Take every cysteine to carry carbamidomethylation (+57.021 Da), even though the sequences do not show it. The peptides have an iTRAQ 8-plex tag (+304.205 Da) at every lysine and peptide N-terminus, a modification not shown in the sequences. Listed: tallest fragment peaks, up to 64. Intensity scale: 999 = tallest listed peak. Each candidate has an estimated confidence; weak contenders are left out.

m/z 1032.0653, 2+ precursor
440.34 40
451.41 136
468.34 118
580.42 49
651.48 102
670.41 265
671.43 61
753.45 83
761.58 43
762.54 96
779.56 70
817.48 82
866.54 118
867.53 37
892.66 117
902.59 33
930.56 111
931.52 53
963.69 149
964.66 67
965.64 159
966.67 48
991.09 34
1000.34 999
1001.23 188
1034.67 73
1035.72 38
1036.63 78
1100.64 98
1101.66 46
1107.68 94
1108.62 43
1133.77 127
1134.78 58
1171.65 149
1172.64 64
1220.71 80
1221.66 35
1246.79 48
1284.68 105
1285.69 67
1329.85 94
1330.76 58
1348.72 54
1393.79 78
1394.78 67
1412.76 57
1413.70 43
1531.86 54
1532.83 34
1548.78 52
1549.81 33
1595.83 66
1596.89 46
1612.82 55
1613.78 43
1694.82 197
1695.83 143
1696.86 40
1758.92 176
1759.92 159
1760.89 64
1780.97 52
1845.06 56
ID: YSDM[Oxidation]IVAAIQAEK
Confidence: secure, 99%
Other contenders: nothing close
Molecular formula: C77[13C]14H151N21[15N]2O28S | Theoretical neutral mass: 2062.1230 Da | Mass error: -3.4 ppm | Matched intensity: 46% | Bonds covered: 11 of 12 | Protein match: Histone H1.0 (H1-0, P43278) | Position in protein: 28-40 | Observed mass: 2062.116 Da | Order not fixed by the main ion series: S2-D3
Fragment matches:
670.41 b3
963.69 y6
1171.65 b8
451.41 y1
1133.77 y8
468.34 b1
892.66 y5
930.56 b5
1284.68 b9
651.48 y3
1100.64 b7
762.54 y4-17
817.48 b4
1393.79 y10
1034.67 y7
779.56 y4
964.66 y6 M+1
1285.69 b9 M+1
1595.83 b12-17
1172.64 b8 M+1
671.43 b3 M+1
1134.78 y8 M+1
1412.76 b10
1612.82 b12
931.52 b5 M+1
580.42 y2
1246.79 y9
1596.89 b12-17 M+1
1101.66 b7 M+1
1613.78 b12 M+1
761.58 y4-18
1413.70 b10 M+1
440.34 a1
1035.72 y7 M+1
902.59 a5

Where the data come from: The sample derives from Rattus rattus. Recorded for this sample: material: INS-1E insulinoma cells; strain: INS-1E. The peptides result from digestion with trypsin. MS2 spectra: CID, acquired on LTQ Orbitrap Velos. Low-resolution MS/MS; allow 0.5 m/z on fragment masses.